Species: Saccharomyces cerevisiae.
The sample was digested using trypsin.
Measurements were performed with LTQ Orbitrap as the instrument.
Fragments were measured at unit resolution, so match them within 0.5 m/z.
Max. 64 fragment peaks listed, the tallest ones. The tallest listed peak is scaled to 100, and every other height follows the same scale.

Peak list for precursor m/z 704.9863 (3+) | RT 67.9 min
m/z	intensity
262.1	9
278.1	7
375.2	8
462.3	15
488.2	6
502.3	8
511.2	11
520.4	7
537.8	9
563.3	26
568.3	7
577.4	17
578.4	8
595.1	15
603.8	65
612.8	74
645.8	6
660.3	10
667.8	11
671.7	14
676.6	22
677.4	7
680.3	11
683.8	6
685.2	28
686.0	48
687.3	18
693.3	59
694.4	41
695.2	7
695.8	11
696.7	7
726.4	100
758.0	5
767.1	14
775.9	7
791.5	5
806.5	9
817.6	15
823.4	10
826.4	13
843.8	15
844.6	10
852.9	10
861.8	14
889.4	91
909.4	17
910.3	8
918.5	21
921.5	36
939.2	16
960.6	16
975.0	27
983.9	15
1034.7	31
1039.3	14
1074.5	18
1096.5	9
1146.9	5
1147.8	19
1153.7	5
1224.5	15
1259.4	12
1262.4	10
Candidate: KEEDGTYSENAYYTAIMK
Reliability: 99%
Mods: none; Precursor mass error: +0.6 ppm; Bond coverage: 11 of 17; Organism: Saccharomyces cerevisiae; Measured neutral mass: 2111.937 Da; Order not fixed by the main ion series: K1-D4, G5-T6, S8-E9, M17-K18
Matched peaks:
262.1	9	?
278.1	7	y2
375.2	8	?
462.3	15	y4
488.2	6	?
502.3	8	b4
511.2	11	b9-H2O^2+
520.4	7	b9^2+
537.8	9	y9^2+
563.3	26	y5
568.3	7	b10-H2O^2+
577.4	17	b10^2+
578.4	8	?
595.1	15	?
603.8	65	b11-H2O^2+
612.8	74	b11^2+
645.8	6	y11^2+
660.3	10	b6
667.8	11	?
671.7	14	?
676.6	22	?
677.4	7	?
680.3	11	?
683.8	6	?
685.2	28	?
686.0	48	?
687.3	18	?
693.3	59	?
694.4	41	?
695.2	7	?
695.8	11	?
696.7	7	?
726.4	100	y6
758.0	5	?
767.1	14	?
775.9	7	b13^2+
791.5	5	?
806.5	9	y14^2+
817.6	15	b14-H2O^2+
823.4	10	b7
826.4	13	b14^2+
843.8	15	?
844.6	10	?
852.9	10	b15-H2O^2+
861.8	14	b15^2+
889.4	91	y7
909.4	17	b16-H2O^2+
910.3	8	?
918.5	21	b16^2+
921.5	36	?
939.2	16	?
960.6	16	y8
975.0	27	b17-H2O^2+
983.9	15	b17^2+ or y17-H2O^2+
1034.7	31	?
1039.3	14	b9
1074.5	18	y9
1096.5	9	?
1146.9	5	?
1147.8	19	?
1153.7	5	b10
1224.5	15	b11
1259.4	12	?
1262.4	10	?